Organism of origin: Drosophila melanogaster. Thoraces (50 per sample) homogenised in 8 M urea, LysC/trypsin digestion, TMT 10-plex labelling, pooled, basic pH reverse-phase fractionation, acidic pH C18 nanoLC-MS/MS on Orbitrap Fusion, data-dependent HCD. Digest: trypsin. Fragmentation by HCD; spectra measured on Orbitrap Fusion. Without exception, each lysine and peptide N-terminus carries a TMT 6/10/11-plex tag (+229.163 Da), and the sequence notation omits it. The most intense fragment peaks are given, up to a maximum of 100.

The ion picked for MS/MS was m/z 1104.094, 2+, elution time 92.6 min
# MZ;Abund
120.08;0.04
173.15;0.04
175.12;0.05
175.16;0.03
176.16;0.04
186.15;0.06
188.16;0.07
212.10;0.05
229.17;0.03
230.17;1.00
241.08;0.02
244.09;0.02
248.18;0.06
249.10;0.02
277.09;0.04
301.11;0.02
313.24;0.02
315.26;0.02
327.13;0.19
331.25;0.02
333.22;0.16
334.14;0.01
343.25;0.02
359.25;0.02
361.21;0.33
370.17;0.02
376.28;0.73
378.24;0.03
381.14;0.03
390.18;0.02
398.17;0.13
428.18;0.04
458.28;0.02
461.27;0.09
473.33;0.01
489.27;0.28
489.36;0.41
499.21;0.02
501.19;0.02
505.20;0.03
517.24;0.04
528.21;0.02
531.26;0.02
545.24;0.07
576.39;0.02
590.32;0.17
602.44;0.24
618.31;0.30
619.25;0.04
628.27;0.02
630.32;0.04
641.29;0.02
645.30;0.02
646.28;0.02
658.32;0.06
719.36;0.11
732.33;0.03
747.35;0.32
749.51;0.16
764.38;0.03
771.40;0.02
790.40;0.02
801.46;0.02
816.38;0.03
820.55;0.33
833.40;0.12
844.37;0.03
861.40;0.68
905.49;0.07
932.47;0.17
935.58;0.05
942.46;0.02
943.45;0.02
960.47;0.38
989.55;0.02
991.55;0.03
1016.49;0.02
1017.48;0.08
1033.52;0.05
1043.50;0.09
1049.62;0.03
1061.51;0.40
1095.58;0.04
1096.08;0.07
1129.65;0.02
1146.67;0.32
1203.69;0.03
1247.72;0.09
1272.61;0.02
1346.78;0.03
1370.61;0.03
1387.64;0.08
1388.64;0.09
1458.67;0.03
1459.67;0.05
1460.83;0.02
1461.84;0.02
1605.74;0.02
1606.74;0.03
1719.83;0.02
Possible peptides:
#1 MQEENVTPNDAFLLK - 0.99
Mods: only the fixed ones
Protein match: Leucine-rich PPR motif-containing protein, mitochondrial (bsf, Q9VJ86)
Protein's organism: Drosophila melanogaster
Neutral mass: 2206.173 Da
Order not shown by the fragments: none
Interpreted peaks:
cleaved tag: 230.17
y1: 376.28
b5: 861.40
y2: 489.36
b7: 1061.51
b6: 960.47
b1: 361.21
y5: 820.55
y8: 1146.67
b4: 747.35
b3: 618.31
b2: 489.27
y3: 602.44
int(PND): 327.13
a6: 932.47
a3: 590.32
a1: 333.22
y4: 749.51
int(PNDA): 398.17
a5: 833.40
a4: 719.36
a2: 461.27
y9: 1247.72
b7-H2O: 1043.50
b10 M+1: 1388.64
b10: 1387.64
int(PNDAF): 545.24
p-NH3 2+ M+1: 1096.08
int(PNDAFL): 658.32
y6: 935.58
b11 M+1: 1459.67
a7: 1033.52
int(PN): 212.10
imm(F): 120.08
int(TPND): 428.18
p-NH3 2+: 1095.58
b11: 1458.67
b12 M+1: 1606.74
y7: 1049.62
b5-NH3: 844.37
b10-NH3: 1370.61
y10: 1346.78
y11 M+1: 1461.84
b9: 1272.61
int(NDA): 301.11
b6-H2O: 942.46
int(EN): 244.09
b12: 1605.74
y11: 1460.83
y8-NH3: 1129.65
int(QEEN): 501.19
b6-NH3: 943.45
y1-NH3: 359.25
int(DAF): 334.14